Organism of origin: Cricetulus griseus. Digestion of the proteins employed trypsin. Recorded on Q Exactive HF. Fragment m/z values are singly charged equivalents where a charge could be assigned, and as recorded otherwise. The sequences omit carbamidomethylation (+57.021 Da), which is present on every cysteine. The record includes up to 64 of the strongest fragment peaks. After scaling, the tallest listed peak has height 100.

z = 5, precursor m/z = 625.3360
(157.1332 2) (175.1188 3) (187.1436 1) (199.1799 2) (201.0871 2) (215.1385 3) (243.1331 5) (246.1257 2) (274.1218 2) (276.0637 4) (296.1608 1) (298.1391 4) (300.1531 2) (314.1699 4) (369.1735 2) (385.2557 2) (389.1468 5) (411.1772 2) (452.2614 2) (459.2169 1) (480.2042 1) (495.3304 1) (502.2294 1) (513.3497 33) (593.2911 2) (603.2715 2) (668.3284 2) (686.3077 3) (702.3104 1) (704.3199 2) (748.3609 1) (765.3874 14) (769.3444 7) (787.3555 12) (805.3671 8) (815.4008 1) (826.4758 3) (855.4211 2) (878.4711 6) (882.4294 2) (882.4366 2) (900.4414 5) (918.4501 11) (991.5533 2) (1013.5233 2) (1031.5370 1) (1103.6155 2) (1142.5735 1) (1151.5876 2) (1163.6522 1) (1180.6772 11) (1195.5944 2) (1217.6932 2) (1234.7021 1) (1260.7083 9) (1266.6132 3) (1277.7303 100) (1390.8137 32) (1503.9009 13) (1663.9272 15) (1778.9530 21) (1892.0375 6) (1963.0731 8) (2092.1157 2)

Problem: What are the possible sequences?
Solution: KDGSASGTTLLEALDCILPPTRPTDKPLR
How sure: confident
Other candidates: n/a

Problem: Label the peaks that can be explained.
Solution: {"y1": 175.1188, "internal-TL-CO": 187.1436, "internal-EA": 201.0871, "internal-TL": 215.1385, "internal-LE": 243.1331, "internal-CI-CO": 246.1257, "internal-CI": 274.1218, "internal-DC": 276.0637, "internal-PPT": 296.1608, "internal-ALD": 300.1531, "internal-LEA": 314.1699, "y3": 385.2557, "internal-LDC": 389.1468, "internal-PPTR": 452.2614, "b5": 459.2169, "internal-LDCI": 502.2294, "y4": 513.3497, "b7": 603.2715, "b8-H2O": 686.3077, "b8": 704.3199, "b9-H2O": 787.3555, "b9": 805.3671, "y7": 826.4758, "b10-H2O": 900.4414, "b10": 918.4501, "b11-H2O": 1013.5233, "b11": 1031.5370, "b12-H2O": 1142.5735, "y10-NH3": 1163.6522, "y10": 1180.6772, "y11": 1277.7303, "y12": 1390.8137, "y13": 1503.9009, "y14": 1663.9272, "y15": 1778.9530, "y16": 1892.0375, "y17": 1963.0731, "y18": 2092.1157}

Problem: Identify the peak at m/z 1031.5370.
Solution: The ion observed at m/z 1031.5370 is b11. It represents the first 11 residues (KDGSASGTTLL), charge 1+.